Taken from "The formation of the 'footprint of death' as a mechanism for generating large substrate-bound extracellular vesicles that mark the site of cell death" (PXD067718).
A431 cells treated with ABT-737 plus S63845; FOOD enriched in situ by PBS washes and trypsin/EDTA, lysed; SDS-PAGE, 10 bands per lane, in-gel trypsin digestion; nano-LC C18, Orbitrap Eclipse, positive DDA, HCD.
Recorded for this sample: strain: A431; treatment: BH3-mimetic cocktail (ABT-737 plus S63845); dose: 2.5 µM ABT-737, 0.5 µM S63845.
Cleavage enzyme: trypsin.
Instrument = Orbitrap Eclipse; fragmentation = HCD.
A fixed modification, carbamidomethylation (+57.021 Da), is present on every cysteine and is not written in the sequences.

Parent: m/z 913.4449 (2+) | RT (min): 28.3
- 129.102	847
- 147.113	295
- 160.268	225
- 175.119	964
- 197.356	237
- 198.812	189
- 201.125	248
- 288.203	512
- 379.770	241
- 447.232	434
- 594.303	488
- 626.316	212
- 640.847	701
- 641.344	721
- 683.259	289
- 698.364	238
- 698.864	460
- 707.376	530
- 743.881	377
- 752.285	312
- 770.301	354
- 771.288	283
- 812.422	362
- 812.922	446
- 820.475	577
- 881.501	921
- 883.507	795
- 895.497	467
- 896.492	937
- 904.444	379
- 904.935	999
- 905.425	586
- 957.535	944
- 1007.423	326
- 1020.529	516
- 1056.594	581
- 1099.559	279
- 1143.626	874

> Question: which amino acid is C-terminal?
R, that is, arginine.

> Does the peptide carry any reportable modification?
No modifications to list.

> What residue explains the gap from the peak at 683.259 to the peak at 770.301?
The gap equals 87.042 and corresponds to serine (S), which has a residue mass of 87.032.

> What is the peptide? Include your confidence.
1) SDVEDHSVHLLFSANR (99%)

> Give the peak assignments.
y(1)+ at 175.119, y(4)+ at 447.232, y(5)+ at 594.303, y(6)+ at 707.376, y(7)+ at 820.475, y(8)+ at 957.535, y(9)+ at 1056.594, y(10)+ at 1143.626, y(11)++ at 640.847, y(12)++ at 698.364, y(14)++ at 812.422, b(6)+ at 683.259, b(7)+ at 770.301, b(7)-H2O+ at 752.285, p-H2O++ at 904.444, p-NH3++ at 904.935, y(11)++ isotope at 641.344, y(14)++ isotope at 812.922

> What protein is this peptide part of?
Thymidylate kinase (DTYMK, P23919), residues 61 to 76.

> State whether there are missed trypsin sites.
No.

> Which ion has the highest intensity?
mz=904.935; ion=p-NH3++; description=the whole peptide after loss of ammonia